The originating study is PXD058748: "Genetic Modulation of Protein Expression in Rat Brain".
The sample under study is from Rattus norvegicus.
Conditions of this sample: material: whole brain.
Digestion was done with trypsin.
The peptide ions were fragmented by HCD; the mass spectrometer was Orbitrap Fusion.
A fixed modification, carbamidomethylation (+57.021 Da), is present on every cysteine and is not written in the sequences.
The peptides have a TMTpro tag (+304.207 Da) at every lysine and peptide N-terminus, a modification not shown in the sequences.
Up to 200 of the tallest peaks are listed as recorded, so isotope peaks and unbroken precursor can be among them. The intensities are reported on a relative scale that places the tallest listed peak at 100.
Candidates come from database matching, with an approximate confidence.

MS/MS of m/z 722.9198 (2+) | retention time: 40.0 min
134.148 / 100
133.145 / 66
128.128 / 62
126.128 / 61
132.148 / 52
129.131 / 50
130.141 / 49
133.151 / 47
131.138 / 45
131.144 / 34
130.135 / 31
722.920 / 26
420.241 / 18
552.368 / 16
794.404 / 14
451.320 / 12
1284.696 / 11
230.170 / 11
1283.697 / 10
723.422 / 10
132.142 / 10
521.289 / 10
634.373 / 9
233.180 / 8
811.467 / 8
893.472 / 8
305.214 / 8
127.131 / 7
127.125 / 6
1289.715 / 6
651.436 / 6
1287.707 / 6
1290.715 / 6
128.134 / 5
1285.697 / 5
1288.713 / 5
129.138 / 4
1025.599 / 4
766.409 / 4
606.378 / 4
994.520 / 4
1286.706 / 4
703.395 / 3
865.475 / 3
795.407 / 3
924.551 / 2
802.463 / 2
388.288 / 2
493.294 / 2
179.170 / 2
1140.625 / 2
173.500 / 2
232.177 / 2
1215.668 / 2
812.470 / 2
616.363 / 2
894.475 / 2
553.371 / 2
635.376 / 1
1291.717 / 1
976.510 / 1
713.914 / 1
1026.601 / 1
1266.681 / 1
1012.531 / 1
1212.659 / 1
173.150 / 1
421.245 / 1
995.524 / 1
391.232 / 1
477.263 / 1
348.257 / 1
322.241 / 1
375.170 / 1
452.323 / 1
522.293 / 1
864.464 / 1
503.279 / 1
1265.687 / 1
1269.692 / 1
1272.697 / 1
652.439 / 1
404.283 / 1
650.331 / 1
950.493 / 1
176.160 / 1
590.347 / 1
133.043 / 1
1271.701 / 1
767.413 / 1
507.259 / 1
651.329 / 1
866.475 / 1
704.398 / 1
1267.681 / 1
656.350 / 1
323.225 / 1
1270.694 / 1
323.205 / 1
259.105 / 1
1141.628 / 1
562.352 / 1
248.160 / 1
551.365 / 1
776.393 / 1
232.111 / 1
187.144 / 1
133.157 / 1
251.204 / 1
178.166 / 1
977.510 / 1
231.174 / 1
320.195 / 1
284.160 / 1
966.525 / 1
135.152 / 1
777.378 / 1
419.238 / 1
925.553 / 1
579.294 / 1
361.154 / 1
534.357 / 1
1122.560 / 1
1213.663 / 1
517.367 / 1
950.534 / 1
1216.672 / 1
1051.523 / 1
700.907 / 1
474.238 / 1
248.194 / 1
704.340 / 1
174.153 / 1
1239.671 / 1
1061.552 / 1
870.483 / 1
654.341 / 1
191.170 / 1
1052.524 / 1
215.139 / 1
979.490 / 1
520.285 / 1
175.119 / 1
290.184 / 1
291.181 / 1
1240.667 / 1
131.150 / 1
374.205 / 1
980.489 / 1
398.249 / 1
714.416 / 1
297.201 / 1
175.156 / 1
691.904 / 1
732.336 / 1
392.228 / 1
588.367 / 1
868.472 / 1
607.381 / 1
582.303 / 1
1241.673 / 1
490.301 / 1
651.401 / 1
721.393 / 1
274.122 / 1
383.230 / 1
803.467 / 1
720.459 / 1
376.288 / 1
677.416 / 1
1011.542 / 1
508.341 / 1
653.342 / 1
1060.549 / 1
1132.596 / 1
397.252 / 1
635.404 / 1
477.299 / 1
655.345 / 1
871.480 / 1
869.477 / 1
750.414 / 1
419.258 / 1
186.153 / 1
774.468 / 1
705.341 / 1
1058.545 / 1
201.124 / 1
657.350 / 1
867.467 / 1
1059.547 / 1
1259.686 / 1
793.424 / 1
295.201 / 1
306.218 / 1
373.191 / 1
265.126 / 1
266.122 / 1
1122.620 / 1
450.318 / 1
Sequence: DTLCVTK
Match confidence: 0.99
Formula: C50[13C]14H111N11[15N]4O19S
Monoisotopic mass: 1443.8252 Da
Mass error: -0.1 ppm
Neutral mass: 1443.825 Da
Ions assigned:
mz,ion
126.128,tag reporter
127.125,tag reporter
127.131,tag reporter
128.128,tag reporter
128.134,tag reporter
129.131,tag reporter
129.138,tag reporter
130.135,tag reporter
130.141,tag reporter
131.138,tag reporter
131.144,tag reporter
131.150,tag reporter
132.142,tag reporter
132.148,tag reporter
133.043,C(cam) immonium
133.145,tag reporter
133.151,tag reporter
133.157,tag reporter
134.148,tag reporter
135.152,tag reporter
187.144,int. TL-CO
201.124,int. VT
215.139,int. TL
274.122,int. LC
305.214,intact tag
306.218,intact tag M+1
361.154,int. CVT
373.191,int. LCV
375.170,int. TLC
420.241,b1
421.245,b1 M+1
451.320,y1
452.323,y1 M+1
474.238,int. TLCV
493.294,a2
503.279,b2-H2O
521.289,b2
522.293,b2 M+1
534.357,y2-H2O
552.368,y2
553.371,y2 M+1
606.378,a3
607.381,a3 M+1
616.363,b3-H2O
634.373,b3
635.376,b3 M+1
651.436,y3
652.439,y3 M+1
713.914,p-H2O++
714.416,p-H2O++ M+1
722.920,p++
723.422,p++ M+1
766.409,a4
767.413,a4 M+1
776.393,b4-H2O
794.404,b4
795.407,b4 M+1
811.467,y4
812.470,y4 M+1
865.475,a5
866.475,a5 M+1
893.472,b5
894.475,b5 M+1
924.551,y5
925.553,y5 M+1
966.525,a6
976.510,b6-H2O
977.510,b6-H2O M+1
994.520,b6
995.524,b6 M+1
1025.599,y6
1026.601,y6 M+1